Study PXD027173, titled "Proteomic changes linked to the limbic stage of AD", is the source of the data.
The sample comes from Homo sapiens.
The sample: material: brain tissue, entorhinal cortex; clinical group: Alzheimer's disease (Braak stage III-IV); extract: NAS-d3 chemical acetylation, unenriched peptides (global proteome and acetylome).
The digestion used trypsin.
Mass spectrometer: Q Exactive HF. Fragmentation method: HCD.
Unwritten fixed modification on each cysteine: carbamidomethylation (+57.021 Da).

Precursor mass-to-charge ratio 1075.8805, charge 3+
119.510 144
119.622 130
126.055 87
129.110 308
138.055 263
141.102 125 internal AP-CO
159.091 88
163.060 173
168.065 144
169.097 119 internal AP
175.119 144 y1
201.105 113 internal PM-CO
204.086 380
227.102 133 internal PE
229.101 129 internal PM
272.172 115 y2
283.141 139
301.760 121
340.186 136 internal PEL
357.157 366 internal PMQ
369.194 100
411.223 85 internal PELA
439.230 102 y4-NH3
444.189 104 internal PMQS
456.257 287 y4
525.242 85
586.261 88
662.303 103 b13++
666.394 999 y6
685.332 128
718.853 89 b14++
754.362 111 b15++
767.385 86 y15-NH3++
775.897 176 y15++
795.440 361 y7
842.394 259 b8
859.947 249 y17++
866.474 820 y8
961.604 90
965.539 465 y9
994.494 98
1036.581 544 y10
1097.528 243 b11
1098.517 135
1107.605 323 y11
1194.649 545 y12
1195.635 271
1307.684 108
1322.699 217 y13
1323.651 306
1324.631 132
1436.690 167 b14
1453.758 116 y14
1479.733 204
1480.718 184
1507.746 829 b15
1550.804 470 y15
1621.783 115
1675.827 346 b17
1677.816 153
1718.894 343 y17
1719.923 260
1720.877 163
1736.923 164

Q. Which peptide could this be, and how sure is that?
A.
* LGGAEEERPGTPELAPAPMQSAAVAEPLPSPR: 99%